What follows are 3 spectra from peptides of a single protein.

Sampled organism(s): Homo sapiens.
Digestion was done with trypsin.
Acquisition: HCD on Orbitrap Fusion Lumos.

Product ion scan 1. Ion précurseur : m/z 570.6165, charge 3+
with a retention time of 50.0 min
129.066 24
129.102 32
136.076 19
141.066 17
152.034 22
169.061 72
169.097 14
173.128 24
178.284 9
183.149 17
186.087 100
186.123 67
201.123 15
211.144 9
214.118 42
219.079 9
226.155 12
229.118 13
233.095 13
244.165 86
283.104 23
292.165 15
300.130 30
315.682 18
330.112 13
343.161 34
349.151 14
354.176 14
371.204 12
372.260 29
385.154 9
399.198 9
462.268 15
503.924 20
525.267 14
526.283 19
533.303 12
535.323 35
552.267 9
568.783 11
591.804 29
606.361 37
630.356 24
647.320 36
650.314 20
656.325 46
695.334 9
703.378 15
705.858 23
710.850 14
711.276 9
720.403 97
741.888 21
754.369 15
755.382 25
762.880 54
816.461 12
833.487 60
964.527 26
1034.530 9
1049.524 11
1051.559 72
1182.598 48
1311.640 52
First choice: GQNVEMSMLNAYKPK 0.99
Interpreted peaks: b2 186.087 | y6 720.403 | y2 244.165 | b2-NH3 169.061 | y9 1051.559 | internal NV-CO 186.123 | y7 833.487 | y13++ 762.880 | y11 1311.640 | y10 1182.598 | y11++ 656.325 | internal NV 214.118 | y5 606.361 | y11-H2O++ 647.320 | y4 535.323 | internal NVE 343.161 | y1-H2O 129.102 | b3 300.130 | y3 372.260 | y10++ 591.804 | y8 964.527 | y12++ 705.858 | b3-NH3 283.104 | imm Y 136.076 | y9++ 526.283 | y6-NH3 703.378 | internal VE-CO 201.123 | internal YK 292.165 | y13-NH3++ 754.369 | internal NAY 349.151 | internal VE 229.118 | y2-H2O 226.155 | y7-NH3 816.461 | a4 371.204 | b4 399.198 | internal MS 219.079 | y9-NH3 1034.530

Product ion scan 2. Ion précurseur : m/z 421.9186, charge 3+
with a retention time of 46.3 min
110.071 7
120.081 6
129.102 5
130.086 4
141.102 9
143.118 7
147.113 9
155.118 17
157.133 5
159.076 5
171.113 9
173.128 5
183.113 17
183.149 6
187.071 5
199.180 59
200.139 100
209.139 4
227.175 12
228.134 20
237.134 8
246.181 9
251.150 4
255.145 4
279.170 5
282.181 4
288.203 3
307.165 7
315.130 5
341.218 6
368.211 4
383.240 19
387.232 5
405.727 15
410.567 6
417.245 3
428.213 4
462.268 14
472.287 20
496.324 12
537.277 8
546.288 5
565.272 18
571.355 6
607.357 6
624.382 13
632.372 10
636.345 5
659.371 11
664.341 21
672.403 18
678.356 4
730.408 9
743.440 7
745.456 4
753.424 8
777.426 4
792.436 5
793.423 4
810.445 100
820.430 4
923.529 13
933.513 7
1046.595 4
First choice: NILIGEQLHVK 0.99
Interpreted peaks: y7 810.445 | a2 200.139 | internal IL-CO 199.180 | b2 228.134 | y3 383.240 | y7++ 405.727 | y8++ 462.268 | y8 923.529 | y5 624.382 | y4 496.324 | internal IL 227.175 | parent++ 632.372 | internal IG 171.113 | y1 147.113 | y2 246.181 | internal HV 237.134 | y6 753.424 | imm H 110.071 | internal IG-CO 143.118 | y5-NH3 607.357 | b3 341.218 | y1-H2O 129.102 | y7-H2O 792.436 | internal GEQ 315.130 | internal GE-CO 159.076 | internal GE 187.071 | y6-H2O++ 368.211 | internal IGEQ 428.213 | y1-NH3 130.086 | y7-NH3 793.423 | internal LH 251.150 | internal HV-CO 209.139

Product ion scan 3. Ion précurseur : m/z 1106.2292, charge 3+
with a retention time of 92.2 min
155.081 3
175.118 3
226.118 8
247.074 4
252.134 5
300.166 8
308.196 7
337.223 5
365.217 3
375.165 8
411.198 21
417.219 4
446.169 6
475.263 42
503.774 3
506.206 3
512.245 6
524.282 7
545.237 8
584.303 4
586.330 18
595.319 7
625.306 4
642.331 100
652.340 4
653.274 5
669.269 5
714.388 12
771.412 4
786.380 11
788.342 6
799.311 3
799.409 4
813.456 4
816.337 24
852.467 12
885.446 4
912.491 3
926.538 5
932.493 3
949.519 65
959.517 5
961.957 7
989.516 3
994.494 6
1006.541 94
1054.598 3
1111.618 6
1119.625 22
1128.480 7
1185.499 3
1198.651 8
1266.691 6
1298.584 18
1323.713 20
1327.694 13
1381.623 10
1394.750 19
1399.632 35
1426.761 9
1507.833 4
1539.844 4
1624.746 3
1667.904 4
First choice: YPNYMFPSQGITPQGQIAGFIGPPIPQNQR 0.98
Interpreted peaks: y5 642.331 | y9 1006.541 | y8 949.519 | y8++ 475.263 | b12 1399.632 | b6 816.337 | y10 1119.625 | internal PQGQ 411.198 | y12 1323.713 | y13 1394.750 | b11 1298.584 | y7 852.467 | b12-H2O 1381.623 | internal PQ 226.118 | b3 375.165 | internal PPI 308.196 | b9 1128.480 | internal PQGQIA 595.319 | internal PQGQI 524.282 | a6 788.342 | y11 1266.691 | b5 669.269 | internal GPP 252.134 | internal PNYMF 653.274 | y18++ 959.517 | internal PSQGIT 584.303 | y14 1507.833 | y3 417.219 | y5-NH3 625.306 | internal GP 155.081 | internal IGPP 365.217 | y9-NH3 989.516 | b6-NH3 799.311 | b14 1624.746 | y1 175.118 | b10 1185.499 | y8-NH3 932.493 | y9++ 503.774 | internal PNYM 506.206

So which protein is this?
Inactive tyrosine-protein kinase transmembrane receptor ROR1 (ROR1, Q01973).

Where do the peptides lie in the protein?
GQNVEMSMLNAYKPK (448-462), NILIGEQLHVK (620-630), YPNYMFPSQGITPQGQIAGFIGPPIPQNQR (786-815).

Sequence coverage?
A total of 56 of 937 residues (6%).